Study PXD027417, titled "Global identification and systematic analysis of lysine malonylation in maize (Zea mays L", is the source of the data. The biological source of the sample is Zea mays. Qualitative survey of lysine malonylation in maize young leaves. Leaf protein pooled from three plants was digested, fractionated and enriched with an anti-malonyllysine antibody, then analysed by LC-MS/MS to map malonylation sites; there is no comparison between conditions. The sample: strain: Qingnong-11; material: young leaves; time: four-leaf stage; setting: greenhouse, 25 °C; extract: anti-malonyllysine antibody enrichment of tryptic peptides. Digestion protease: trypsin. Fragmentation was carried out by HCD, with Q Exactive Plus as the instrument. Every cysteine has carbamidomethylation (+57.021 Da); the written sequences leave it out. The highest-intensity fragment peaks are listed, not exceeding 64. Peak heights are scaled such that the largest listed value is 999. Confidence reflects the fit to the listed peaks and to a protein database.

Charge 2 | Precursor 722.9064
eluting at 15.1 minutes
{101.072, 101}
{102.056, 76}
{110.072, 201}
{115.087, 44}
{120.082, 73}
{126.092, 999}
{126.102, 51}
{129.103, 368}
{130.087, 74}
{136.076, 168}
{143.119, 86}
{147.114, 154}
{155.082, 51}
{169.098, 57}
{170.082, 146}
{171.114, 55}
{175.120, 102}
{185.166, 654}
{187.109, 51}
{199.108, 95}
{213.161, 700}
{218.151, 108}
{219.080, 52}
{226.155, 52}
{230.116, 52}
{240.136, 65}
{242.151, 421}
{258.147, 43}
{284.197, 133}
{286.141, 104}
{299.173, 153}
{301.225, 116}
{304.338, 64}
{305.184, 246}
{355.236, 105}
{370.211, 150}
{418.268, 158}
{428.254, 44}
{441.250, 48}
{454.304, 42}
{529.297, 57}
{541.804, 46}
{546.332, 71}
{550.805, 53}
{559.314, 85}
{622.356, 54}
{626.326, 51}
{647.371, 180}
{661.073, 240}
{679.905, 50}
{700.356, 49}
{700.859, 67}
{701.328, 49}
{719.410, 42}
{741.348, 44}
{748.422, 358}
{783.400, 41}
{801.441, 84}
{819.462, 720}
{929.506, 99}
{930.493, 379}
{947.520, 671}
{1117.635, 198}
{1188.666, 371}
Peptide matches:
  VLAK[Malonyl]QATTQLSAK | 99%
Modified residues: malonylation on K4 | Molecular formula: C62H109N17O22 | Matched intensity: 56% | Bond coverage: 11 of 12 | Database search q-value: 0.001 | Observed mass: 1443.798 Da
Peak annotations: 819.462 (y8) | 213.161 (b2) | 947.520 (y9) | 185.166 (a2) | 242.151 (internal QL) | 930.493 (y9-NH3) | 129.103 (y1-H2O) | 748.422 (y7) | 305.184 (y3) | 647.371 (y6) | 418.268 (y4) | 147.114 (y1) | 284.197 (b3) | 218.151 (y2) | 286.141 (internal AK[Malonyl]) | 101.072 (immonium Q) | 929.506 (y9-H2O) | 130.087 (y1-NH3) | 546.332 (y5) | 529.297 (y5-NH3) | 230.116 (internal TQ) | 258.147 (internal AK[Malonyl]-CO)